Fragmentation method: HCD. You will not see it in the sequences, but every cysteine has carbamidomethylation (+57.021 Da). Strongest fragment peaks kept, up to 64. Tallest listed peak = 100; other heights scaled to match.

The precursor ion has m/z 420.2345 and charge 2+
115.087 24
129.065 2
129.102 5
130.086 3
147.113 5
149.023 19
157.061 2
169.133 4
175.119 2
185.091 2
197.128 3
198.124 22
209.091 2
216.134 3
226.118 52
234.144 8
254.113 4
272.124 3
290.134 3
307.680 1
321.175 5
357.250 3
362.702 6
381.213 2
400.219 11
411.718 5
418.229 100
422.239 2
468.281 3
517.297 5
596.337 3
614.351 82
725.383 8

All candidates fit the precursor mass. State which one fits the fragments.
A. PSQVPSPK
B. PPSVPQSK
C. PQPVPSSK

C fits best. The b and y ion matches total 2 for A, 3 for B and 9 for C.

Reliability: 99%
Peak identities: 147.11 (y1); 234.14 (y2); 321.18 (y3); 418.23 (y4); 517.30 (y5); 614.35 (y6); 307.68 (y6++); 226.12 (b2); 422.24 (b4); 129.10 (y1-H2O); 130.09 (y1-NH3); 216.13 (y2-H2O); 400.22 (y4-H2O); 596.34 (y6-H2O); 725.38 (y7-NH3); 362.70 (y7-H2O++); 209.09 (b2-NH3); 198.12 (a2); 411.72 (prec-NH3++); 169.13 (int(PV-CO)); 185.09 (int(PS)); 197.13 (int(PV)); 254.11 (int(PSS-H2O)); 272.12 (int(PSS)); 381.21 (int(PVPS))